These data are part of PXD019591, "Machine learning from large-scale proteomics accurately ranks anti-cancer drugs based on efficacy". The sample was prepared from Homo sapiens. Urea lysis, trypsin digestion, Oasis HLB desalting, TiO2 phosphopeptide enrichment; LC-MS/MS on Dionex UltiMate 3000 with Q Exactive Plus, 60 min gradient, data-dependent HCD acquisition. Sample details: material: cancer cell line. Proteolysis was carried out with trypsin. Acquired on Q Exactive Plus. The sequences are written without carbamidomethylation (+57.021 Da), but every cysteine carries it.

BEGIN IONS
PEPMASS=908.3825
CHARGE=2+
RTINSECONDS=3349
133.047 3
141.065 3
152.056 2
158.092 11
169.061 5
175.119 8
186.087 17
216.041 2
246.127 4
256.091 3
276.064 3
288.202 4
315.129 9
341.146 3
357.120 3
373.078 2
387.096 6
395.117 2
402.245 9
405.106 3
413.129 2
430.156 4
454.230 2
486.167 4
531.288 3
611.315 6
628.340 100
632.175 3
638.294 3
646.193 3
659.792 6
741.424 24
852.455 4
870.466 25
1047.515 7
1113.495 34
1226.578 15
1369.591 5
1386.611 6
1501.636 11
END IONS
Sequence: NAEDCLY(+79.97)ELPENIR, secure
Mods: phosphorylation on Y7
Elemental formula: C73H115N20O30PS
Species: Homo sapiens
Labelled peaks:
628.340	y(5)
1113.495	y(8)
870.466	y(7)
741.424	y(6)
186.087	b(2)
1226.578	y(9)
158.092	a(2)
1501.636	y(11)
315.129	b(3)
402.245	y(3)
175.119	y(1)
611.315	y(5)-NH3
1386.611	y(10)
387.096	int EDC-H2O
1369.591	y(10)-NH3
169.061	b(2)-NH3
852.455	y(7)-H2O
430.156	b(4)
288.202	y(2)
531.288	y(4)
405.106	int EDC
357.120	int LY(+79.97)
646.193	int CLY(+79.97)E
276.064	int DC
341.146	int PEN
632.175	int DCLY(+79.97)
413.129	b(4)-NH3
454.230	int LPEN
216.041	immonium Y(ph)
373.078	int Y(+79.97)E